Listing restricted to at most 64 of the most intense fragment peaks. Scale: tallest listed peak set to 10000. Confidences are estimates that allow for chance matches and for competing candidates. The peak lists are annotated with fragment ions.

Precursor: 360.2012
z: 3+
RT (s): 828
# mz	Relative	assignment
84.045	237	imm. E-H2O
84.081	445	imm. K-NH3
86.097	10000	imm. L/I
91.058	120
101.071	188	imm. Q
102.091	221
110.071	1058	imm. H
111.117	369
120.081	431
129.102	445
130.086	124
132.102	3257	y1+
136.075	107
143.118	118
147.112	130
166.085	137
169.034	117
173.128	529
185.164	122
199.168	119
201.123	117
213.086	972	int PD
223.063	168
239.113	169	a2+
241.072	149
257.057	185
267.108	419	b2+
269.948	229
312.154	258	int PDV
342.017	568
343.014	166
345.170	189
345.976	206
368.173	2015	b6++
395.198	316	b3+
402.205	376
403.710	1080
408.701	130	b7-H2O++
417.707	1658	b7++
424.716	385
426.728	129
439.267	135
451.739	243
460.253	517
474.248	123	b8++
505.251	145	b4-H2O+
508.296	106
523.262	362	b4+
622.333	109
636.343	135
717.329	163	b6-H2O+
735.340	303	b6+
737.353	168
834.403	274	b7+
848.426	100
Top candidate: HEKQPDVIL
Conf.: 0.99
Modifications: none
Formula: C48H79N13O15
Monoisotopic mass: 1077.5819 Da
Precursor error: -0.1 ppm
Explained intensity: 72%
Backbone bonds with an ion: 6 of 8
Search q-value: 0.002
Source protein: Utrophin (UTRN, P46939)
Observed mass: 1077.582 Da

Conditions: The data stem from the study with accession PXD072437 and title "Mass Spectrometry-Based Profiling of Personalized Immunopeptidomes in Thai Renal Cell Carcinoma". Derived from Homo sapiens. Immunopeptidomes of renal cell carcinoma tumours from 13 patients were profiled to find tumour-specific HLA class I ligands and neoantigens. Patient exome sequencing gave personalised protein databases. Peptides were identified by database search and de novo sequencing, and each tumour's peptides were fractionated and run as a fraction series. The peptides were not produced by a protease digestion step. Measured on Q Exactive HF.